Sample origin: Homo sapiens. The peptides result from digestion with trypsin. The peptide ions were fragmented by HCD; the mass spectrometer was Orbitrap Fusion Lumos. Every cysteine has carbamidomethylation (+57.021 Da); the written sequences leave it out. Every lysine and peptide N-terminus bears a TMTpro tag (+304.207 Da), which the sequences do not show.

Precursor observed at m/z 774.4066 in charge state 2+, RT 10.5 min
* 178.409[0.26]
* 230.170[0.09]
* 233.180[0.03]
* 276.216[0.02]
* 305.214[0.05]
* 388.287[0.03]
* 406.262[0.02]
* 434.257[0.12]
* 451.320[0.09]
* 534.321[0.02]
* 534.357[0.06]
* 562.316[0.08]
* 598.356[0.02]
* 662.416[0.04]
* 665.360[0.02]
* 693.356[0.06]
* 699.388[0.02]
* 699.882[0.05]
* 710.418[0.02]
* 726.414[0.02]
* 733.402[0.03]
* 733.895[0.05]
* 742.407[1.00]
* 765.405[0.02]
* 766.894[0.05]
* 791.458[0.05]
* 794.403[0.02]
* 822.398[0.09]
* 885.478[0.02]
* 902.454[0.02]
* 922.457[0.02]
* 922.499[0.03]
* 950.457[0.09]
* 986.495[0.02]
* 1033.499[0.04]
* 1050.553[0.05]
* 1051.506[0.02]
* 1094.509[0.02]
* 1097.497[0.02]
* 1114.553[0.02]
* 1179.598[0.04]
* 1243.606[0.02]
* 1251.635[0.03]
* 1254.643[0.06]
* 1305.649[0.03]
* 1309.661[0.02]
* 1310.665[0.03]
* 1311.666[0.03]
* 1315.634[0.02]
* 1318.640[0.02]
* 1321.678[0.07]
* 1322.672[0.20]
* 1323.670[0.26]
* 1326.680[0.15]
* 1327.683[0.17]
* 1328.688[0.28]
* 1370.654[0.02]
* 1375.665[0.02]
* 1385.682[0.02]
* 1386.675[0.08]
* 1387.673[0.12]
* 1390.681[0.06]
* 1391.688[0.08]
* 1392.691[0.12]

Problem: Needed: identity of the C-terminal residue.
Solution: K, lysine.

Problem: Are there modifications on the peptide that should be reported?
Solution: Yes, it is modified: oxidation on M6.

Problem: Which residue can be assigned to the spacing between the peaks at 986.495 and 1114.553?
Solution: The difference is 128.058, which corresponds to glutamine (Q), residue mass 128.059.

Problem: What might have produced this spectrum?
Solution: EQMEQM[Oxidation]K
Confidence: confident

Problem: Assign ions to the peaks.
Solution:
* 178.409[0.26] [n/a]
* 230.170[0.09] [n/a]
* 233.180[0.03] [n/a]
* 276.216[0.02] [n/a]
* 305.214[0.05] [intact tag]
* 388.287[0.03] [n/a]
* 406.262[0.02] [a1]
* 434.257[0.12] [b1]
* 451.320[0.09] [y1]
* 534.321[0.02] [a2]
* 534.357[0.06] [y2-CH4SO]
* 562.316[0.08] [b2]
* 598.356[0.02] [y2]
* 662.416[0.04] [y3-CH4SO]
* 665.360[0.02] [a3]
* 693.356[0.06] [b3]
* 699.388[0.02] [n/a]
* 699.882[0.05] [n/a]
* 710.418[0.02] [n/a]
* 726.414[0.02] [y3]
* 733.402[0.03] [n/a]
* 733.895[0.05] [n/a]
* 742.407[1.00] [parent-CH4SO^2]
* 765.405[0.02] [parent-H2O^2]
* 766.894[0.05] [n/a]
* 791.458[0.05] [y4-CH4SO]
* 794.403[0.02] [a4]
* 822.398[0.09] [b4]
* 885.478[0.02] [n/a]
* 902.454[0.02] [n/a]
* 922.457[0.02] [a5]
* 922.499[0.03] [y5-CH4SO]
* 950.457[0.09] [b5]
* 986.495[0.02] [y5]
* 1033.499[0.04] [b6-CH4SO]
* 1050.553[0.05] [y6-CH4SO]
* 1051.506[0.02] [n/a]
* 1094.509[0.02] [n/a]
* 1097.497[0.02] [b6]
* 1114.553[0.02] [y6]
* 1179.598[0.04] [n/a]
* 1243.606[0.02] [n/a]
* 1251.635[0.03] [n/a]
* 1254.643[0.06] [n/a]
* 1305.649[0.03] [n/a]
* 1309.661[0.02] [n/a]
* 1310.665[0.03] [n/a]
* 1311.666[0.03] [n/a]
* 1315.634[0.02] [n/a]
* 1318.640[0.02] [n/a]
* 1321.678[0.07] [n/a]
* 1322.672[0.20] [n/a]
* 1323.670[0.26] [n/a]
* 1326.680[0.15] [n/a]
* 1327.683[0.17] [n/a]
* 1328.688[0.28] [n/a]
* 1370.654[0.02] [n/a]
* 1375.665[0.02] [n/a]
* 1385.682[0.02] [n/a]
* 1386.675[0.08] [n/a]
* 1387.673[0.12] [n/a]
* 1390.681[0.06] [n/a]
* 1391.688[0.08] [n/a]
* 1392.691[0.12] [n/a]

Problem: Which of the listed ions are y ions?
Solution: y1, y2, y3, y5 and y6.